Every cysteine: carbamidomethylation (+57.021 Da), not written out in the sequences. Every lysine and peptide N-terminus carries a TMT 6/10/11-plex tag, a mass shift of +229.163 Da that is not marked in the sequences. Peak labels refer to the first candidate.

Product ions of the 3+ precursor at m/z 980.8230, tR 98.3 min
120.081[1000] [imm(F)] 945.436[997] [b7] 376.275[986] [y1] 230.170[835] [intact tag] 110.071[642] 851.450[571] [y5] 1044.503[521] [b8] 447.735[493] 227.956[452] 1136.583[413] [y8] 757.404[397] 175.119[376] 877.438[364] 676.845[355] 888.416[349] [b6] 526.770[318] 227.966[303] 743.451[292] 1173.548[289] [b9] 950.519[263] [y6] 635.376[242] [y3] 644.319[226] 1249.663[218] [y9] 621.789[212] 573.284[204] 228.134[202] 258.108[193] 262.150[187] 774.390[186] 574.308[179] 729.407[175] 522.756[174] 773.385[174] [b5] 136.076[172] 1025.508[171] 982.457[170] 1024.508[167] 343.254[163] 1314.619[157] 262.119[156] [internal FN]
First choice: EGLEDDGVESAFNVLGEVSECVK
Estimated confidence: 0.99
Calculated monoisotopic mass: 2939.4476 Da
Matched intensity: 50%
Cleavages seen: 11 of 22
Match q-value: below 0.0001
Source protein: Coatomer subunit beta' (beta'COP, O62621)
Species: Drosophila melanogaster
Precursor neutral mass: 2939.447 Da
Residues the ladder does not order: E1-D5, S10-V14, G16-E17, S19-E20, C21-V22

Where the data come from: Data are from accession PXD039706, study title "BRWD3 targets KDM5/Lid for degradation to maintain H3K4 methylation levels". Taxonomy: Drosophila melanogaster. Conditions of this sample: material: embryos; time: 18-24 h after egg laying; extract: anti-HA immunoprecipitation; mixed conditions: BRWD3-HA IP and Oregon-R control IP, 3 replicates each. Digestion protease: trypsin. Recorded with HCD fragmentation (instrument: Orbitrap Fusion).